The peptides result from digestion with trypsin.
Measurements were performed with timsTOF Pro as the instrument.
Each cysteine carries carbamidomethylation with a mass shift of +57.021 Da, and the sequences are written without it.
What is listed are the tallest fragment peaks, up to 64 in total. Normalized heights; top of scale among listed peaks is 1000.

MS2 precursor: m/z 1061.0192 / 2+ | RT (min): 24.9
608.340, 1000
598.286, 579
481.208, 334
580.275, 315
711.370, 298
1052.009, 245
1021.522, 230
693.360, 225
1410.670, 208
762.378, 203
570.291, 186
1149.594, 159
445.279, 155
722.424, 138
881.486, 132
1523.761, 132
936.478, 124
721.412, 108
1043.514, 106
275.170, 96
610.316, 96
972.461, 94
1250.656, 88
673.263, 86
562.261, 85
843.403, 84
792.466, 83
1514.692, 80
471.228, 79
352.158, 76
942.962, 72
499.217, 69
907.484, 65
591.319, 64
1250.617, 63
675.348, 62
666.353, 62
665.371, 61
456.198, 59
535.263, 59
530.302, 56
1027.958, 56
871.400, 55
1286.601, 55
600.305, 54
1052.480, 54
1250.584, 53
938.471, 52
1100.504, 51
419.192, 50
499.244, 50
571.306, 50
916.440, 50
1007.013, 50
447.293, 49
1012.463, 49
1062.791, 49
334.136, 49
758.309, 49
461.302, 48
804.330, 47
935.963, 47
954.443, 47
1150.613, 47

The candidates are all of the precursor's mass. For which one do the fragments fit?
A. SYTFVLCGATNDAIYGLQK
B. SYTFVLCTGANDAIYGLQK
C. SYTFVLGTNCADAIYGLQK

B
For the b and y ions, the match counts are 17 for A, 19 for B and 13 for C.

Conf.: 0.99
Peak assignments: y2+ 275.170, y4+ 445.279, y5+ 608.340, y6+ 721.412, y7+ 792.466, y8+ 907.484, y9+ 1021.522, y11+ 1149.594, y12+ 1250.656, y13+ 1410.670, y14+ 1523.761, y14++ 762.378, y17++ 935.963, b4+ 499.217, b5+ 598.286, b6+ 711.370, b7+ 871.400, b8+ 972.461, b10+ 1100.504, y5-NH3+ 591.319, b3-H2O+ 334.136, b4-H2O+ 481.208, b5-H2O+ 580.275, b6-H2O+ 693.360, b8-H2O+ 954.443, a5+ 570.291, a7+ 843.403, parent-H2O++ 1052.009